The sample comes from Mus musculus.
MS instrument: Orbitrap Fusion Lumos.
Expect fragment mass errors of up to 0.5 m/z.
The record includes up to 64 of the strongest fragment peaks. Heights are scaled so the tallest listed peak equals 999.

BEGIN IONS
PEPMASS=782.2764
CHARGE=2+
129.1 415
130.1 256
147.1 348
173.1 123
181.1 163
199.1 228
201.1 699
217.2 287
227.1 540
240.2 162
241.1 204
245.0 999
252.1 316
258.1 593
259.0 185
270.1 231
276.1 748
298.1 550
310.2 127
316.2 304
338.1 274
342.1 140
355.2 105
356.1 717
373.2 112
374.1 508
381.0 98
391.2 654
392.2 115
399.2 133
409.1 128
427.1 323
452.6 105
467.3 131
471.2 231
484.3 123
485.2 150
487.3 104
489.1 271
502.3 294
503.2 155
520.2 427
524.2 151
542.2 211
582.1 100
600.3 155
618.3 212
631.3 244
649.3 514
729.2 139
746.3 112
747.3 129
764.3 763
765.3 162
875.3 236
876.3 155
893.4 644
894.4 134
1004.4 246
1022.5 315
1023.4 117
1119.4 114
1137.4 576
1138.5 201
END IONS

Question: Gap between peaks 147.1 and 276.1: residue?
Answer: gap=129.0; residue=glutamate (E); residue mass=129.0

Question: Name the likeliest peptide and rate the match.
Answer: (-17.03)-QDAEDEEDEEDEK, 0.99

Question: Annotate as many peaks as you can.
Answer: 764.3 [y6]; 276.1 [y2]; 391.2 [y3]; 893.4 [y7]; 1137.4 [y9]; 298.1 [b3]; 227.1 [b2]; 649.3 [y5]; 520.2 [y4]; 129.1 [y1-H2O]; 147.1 [y1]; 427.1 [b4]; 1022.5 [y8]; 502.3 [y4-H2O]; 1004.4 [y8-H2O]; 631.3 [y5-H2O]; 875.3 [y7-H2O]; 270.1 [a3]; 199.1 [a2]; 542.2 [b5]; 1138.5 [y9+i]; 765.3 [y6+i]; 524.2 [b5-H2O]; 894.4 [y7+i]; 399.2 [a4]; 747.3 [y6-NH3]; 1023.4 [y8+i]; 392.2 [y3+i]; 1119.4 [y9-H2O]; 373.2 [y3-H2O]